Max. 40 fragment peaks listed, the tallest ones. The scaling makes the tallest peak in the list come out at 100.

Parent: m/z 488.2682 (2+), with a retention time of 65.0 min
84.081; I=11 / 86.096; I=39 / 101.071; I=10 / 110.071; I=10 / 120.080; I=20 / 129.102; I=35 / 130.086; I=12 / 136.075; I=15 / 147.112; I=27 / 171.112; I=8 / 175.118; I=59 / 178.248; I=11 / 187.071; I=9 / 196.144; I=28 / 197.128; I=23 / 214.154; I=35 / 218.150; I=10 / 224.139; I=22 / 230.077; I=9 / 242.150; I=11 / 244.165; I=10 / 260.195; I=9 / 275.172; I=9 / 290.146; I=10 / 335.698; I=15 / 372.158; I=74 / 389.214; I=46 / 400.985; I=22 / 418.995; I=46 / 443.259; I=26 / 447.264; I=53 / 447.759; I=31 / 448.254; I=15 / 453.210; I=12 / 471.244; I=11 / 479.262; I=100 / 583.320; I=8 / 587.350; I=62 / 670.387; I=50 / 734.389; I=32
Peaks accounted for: {"immonium L/I": 86.096, "a1": 101.071, "y1": 175.118, "a2": 214.154, "b2-H2O": 224.139, "b2": 242.150, "y2": 290.146, "b3-NH3": 372.158, "y3": 389.214, "precursor-H2O^2": 479.262, "y5": 587.350, "y6-CH4SO": 670.387, "y6": 734.389}
Proposed peptide: QIM[Oxidation]VVVDR
Chance of being right: 0.99
Alternative assignments: -
Molecular formula: C41H74N12O13S
Share of listed intensity explained: 52%
Bond coverage: 5 of 7
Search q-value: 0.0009
Measured neutral mass: 974.522 Da
Order not fixed by the main ion series: Q1-I2

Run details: Experimental condition: organism: Saccharomyces cerevisiae. Peptides were generated by digestion with trypsin. How were the ions fragmented? By HCD.